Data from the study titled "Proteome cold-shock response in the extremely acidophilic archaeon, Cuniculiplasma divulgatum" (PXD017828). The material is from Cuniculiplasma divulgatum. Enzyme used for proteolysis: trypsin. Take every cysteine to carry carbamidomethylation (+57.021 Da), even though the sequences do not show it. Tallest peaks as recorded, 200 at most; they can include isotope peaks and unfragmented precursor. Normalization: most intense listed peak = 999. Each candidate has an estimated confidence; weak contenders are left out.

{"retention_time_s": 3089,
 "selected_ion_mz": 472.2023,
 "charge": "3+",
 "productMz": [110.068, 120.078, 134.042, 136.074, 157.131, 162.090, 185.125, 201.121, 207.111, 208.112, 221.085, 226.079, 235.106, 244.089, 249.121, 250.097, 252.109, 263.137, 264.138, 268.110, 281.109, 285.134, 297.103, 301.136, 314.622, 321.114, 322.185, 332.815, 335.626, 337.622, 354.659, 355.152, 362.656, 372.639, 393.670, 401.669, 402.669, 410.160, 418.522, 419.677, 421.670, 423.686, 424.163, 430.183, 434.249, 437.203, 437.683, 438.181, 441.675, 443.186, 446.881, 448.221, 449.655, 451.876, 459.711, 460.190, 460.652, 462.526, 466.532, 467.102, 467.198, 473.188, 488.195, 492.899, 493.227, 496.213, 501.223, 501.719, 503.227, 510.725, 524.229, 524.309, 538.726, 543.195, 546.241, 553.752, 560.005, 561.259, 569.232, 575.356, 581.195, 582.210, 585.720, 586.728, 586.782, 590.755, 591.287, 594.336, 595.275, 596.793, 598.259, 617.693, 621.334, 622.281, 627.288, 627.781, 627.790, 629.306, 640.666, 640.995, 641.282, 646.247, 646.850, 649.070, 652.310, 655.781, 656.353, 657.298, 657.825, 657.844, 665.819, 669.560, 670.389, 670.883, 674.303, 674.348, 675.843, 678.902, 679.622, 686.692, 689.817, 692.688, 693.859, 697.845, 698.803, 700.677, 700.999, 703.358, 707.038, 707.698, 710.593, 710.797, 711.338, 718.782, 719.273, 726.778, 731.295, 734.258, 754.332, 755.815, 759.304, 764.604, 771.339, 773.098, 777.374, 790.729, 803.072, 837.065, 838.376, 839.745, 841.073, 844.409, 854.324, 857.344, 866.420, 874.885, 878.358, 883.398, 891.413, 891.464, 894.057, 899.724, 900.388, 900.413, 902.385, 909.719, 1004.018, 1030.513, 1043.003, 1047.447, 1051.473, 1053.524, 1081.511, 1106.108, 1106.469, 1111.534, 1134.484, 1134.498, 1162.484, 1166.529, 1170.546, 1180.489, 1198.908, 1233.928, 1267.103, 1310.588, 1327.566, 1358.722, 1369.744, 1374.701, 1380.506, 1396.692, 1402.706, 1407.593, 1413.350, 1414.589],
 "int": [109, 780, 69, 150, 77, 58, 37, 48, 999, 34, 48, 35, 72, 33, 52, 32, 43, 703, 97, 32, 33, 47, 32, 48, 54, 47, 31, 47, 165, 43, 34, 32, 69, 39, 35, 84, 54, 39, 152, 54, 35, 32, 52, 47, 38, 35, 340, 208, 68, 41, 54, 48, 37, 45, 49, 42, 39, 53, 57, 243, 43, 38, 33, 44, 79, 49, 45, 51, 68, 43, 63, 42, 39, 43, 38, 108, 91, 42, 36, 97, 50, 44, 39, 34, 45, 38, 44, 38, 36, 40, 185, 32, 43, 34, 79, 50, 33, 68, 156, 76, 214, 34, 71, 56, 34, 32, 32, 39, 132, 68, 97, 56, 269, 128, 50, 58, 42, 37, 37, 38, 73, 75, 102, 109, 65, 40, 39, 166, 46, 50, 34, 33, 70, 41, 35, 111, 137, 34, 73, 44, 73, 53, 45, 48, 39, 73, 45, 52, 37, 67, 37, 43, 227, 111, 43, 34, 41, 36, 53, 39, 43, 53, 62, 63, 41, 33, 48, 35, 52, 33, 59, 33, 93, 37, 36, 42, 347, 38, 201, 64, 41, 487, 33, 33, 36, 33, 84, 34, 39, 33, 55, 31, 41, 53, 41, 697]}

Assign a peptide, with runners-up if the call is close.
SFEDKFHNEFD
Confidence in the match: almost certain

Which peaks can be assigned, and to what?
a2 207.111
Imm-F 120.078
p 1414.589
y9 1180.489
b9 1134.484
b7-NH3++ 437.683
b10++ 641.282
b7-NH3++ isotope 438.181
y9-H2O 1162.484
y10 1327.566
b6 754.332
b2 235.106
b8++ 503.227
p-NH3+++ 466.532
b7 891.413
y7-H2O++ 459.711
y3 410.160
y9++ 590.755
b7-H2O++ 437.203
a2 isotope 208.112
y2 281.109
y10-NH3++ 655.781

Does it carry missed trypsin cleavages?
Total missed: 1 (after K5).

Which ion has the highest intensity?
m/z 207.111 is labelled a2, which refers to the first 2 residues (SF), charge 1+, minus CO.

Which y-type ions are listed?
y2, y3, y9 and y10.

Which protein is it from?
Inorganic pyrophosphatase (ppa, A0A1N5T5Z9), residues 172 to 182.